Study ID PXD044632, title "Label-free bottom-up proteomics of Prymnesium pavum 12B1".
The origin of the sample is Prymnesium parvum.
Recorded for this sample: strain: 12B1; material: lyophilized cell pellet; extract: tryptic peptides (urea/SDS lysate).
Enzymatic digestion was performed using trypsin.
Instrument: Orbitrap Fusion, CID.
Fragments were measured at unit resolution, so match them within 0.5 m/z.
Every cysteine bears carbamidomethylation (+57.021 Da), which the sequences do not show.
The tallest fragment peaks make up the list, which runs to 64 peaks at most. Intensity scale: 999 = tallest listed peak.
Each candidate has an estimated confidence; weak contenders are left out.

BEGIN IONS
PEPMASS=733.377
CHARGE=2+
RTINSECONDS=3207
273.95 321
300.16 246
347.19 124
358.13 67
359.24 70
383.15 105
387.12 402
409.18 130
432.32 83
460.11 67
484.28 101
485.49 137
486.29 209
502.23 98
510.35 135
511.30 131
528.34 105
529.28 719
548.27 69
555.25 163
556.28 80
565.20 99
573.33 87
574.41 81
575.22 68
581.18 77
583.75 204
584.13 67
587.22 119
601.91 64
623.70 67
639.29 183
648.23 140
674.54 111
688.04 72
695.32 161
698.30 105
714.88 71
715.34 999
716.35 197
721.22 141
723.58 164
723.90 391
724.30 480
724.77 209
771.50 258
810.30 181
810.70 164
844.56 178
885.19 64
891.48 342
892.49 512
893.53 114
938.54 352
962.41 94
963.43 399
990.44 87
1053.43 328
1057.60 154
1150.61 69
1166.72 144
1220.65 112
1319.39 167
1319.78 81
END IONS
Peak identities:
409.18: y3+ +YVK
510.35: y4+ +T
581.18: y5+ +A
695.32: y6+ +N
810.30: y7+ +D
938.54: y8+ +K
1053.43: y9+ +D
1166.72: y10+ +L
583.75: y10++
648.23: y11++ +E
300.16: b3+ +GLE
528.34: b5+ +LD
771.50: b7+ +KD
885.19: b8+ +N
1057.60: b10+ +AT
529.28: b10++
1220.65: b11+ +Y
1319.78: b12+ +V
639.29: b6-NH3+ or y11-H2O++
724.30: prec-H2O++
Proposed peptide: GLELDKDNATYVK
Estimated probability: 0.99
Could also be: n/a
Molecular formula: C64H104N16O23
Calculated monoisotopic mass: 1464.7460 Da
Matched intensity: 36%
Bonds covered: 11 of 12
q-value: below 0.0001
Taxon: Prymnesium parvum
Observed mass: 1464.739 Da
Stretches of unproven order: G1-L2